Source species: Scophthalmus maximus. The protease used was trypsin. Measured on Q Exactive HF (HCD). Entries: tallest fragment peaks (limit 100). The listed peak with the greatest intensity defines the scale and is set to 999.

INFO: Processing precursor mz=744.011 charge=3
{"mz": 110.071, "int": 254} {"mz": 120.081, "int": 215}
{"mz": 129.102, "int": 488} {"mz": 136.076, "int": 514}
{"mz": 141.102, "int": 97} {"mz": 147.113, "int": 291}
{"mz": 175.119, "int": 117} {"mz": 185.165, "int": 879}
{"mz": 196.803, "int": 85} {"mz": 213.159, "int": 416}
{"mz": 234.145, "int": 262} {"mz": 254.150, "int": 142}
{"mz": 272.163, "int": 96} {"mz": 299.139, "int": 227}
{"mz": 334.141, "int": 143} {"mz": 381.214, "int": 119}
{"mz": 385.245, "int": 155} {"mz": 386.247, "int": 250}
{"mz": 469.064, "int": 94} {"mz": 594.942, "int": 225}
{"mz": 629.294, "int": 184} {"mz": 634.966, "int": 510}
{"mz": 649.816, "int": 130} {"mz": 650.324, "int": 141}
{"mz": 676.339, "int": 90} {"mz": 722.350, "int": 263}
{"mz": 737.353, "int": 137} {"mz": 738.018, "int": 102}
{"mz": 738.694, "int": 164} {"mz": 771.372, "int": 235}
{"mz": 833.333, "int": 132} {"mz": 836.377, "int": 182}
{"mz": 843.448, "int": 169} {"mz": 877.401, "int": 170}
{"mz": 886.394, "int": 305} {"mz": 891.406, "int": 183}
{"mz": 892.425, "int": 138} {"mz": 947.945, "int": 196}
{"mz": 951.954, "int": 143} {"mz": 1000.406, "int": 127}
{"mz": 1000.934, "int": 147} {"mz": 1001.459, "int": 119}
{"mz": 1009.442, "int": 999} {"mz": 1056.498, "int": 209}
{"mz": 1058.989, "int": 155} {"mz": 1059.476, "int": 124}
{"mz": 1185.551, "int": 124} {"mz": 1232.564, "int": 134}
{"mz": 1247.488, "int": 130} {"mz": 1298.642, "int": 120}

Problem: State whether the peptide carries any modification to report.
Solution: No reportable modification.

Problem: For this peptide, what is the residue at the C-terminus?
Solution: Lysine, K.

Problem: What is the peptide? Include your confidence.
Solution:
1) IVSSGDKDQDEGLDFNEFSK (99%)

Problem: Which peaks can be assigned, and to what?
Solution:
* 120.081 = imm F
* 129.102 = y_1-18
* 147.113 = y_1
* 185.165 = a_2
* 213.159 = b_2
* 234.145 = y_2
* 381.214 = y_3
* 738.018 = precursor-18(3+)
* 771.372 = y_6
* 836.377 = y_14(2+)
* 886.394 = y_7
* 1000.934 = y_18-17(2+)
* 1009.442 = y_18(2+)
* 1056.498 = y_9
* 1058.989 = y_19(2+)
* 1185.551 = y_10